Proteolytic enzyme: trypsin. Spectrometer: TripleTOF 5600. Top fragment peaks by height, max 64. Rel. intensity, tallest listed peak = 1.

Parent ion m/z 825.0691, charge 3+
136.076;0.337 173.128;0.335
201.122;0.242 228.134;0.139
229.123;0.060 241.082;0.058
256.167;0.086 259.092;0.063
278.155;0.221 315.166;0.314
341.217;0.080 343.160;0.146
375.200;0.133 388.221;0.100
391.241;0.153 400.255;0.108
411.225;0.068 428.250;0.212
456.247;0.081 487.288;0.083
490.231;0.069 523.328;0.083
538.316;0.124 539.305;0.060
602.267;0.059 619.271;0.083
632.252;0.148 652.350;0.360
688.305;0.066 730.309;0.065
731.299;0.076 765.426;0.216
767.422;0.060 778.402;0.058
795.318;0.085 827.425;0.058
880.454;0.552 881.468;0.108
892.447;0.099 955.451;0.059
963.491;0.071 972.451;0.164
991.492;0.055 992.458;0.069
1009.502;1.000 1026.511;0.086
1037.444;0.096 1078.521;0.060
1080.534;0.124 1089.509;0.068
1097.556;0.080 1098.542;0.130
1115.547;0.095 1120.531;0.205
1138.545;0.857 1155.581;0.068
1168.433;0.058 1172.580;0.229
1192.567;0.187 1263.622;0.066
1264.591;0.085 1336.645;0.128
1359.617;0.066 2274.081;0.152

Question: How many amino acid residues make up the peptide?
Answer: A total of 21 residues.

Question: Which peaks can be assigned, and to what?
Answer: 278.16 y2+ | 391.24 y3+ | 538.32 y4+ | 652.35 y5+ | 765.43 y6+ | 880.45 y7+ | 1009.50 y8+ | 1138.55 y9+ | 201.12 b2+ | 315.17 b3+ | 428.25 b4+ | 1115.55 b10+ | 1172.58 b11+ | 1098.54 b19++ | 991.49 y8-H2O+ | 992.46 y8-NH3+ | 1120.53 y9-H2O+ | 411.23 b4-NH3+ | 523.33 b5-H2O+ | 1097.56 b10-H2O+ | 1089.51 b19-H2O++ | 173.13 a2+ | 400.26 a4+ | 228.13 internal IN | 241.08 internal EE-H2O | 259.09 internal EE | 341.22 internal INL | 343.16 internal DIN | 375.20 internal INF | 490.23 internal DINF | 136.08 imm(Y)

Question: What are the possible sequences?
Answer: SINLLKSEDDGYEEDINFLMK
Assignment confidence: 90%
Other contenders: -

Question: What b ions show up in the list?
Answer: b2, b3, b4, b10, b11 and b19.

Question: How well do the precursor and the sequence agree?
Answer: The m/z calculates to 825.0650, so the error is +5.0 ppm.

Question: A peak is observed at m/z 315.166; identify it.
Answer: At m/z 315.166 the ion is b3+, which denotes the first 3 residues (SIN), charge 1+.

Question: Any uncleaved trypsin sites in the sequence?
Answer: The count is 1, after K6.